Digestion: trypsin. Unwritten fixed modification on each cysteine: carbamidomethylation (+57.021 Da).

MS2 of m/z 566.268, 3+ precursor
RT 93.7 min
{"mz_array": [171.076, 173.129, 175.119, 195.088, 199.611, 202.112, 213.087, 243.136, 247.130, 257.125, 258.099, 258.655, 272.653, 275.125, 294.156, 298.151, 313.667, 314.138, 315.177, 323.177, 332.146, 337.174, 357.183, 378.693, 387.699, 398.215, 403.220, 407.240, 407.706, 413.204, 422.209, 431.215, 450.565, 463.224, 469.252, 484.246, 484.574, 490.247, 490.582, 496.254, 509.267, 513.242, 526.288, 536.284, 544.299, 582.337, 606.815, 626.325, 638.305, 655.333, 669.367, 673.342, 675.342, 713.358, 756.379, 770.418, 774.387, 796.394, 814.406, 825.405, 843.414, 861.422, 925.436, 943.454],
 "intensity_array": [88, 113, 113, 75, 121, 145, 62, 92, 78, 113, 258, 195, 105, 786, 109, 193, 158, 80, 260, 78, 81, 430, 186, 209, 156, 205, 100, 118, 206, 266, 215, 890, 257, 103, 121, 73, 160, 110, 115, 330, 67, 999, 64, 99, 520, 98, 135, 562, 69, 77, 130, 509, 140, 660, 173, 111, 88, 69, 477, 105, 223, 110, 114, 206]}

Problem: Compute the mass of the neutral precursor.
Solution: A neutral mass of 1695.782 Da follows from (m/z − 1.00728) × 3.

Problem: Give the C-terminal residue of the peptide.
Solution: Asparagine, N.

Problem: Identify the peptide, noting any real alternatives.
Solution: HHGVIETSLDMGMRN [confident, 99%]

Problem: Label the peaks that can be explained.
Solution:
  247.130 a2
  272.653 b5(2+)
  275.125 b2
  294.156 int(HGV)
  314.138 b3-H2O
  332.146 b3
  337.174 b6(2+)
  378.693 b7-H2O(2+)
  387.699 b7(2+)
  403.220 a4
  407.240 int(HGVI)
  413.204 b4-H2O
  422.209 b8-H2O(2+)
  431.215 b4
  526.288 b5-H2O
  544.299 b5
  655.333 b6-H2O
  673.342 b6
  756.379 b7-H2O
  774.387 b7
  843.414 b8-H2O
  861.422 b8

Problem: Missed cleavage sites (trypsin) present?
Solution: 1 missed: after R14.

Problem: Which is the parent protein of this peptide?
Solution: Small ribosomal subunit protein bS6 (rpsF, P56013, Helicobacter pylori), residues 33 to 47.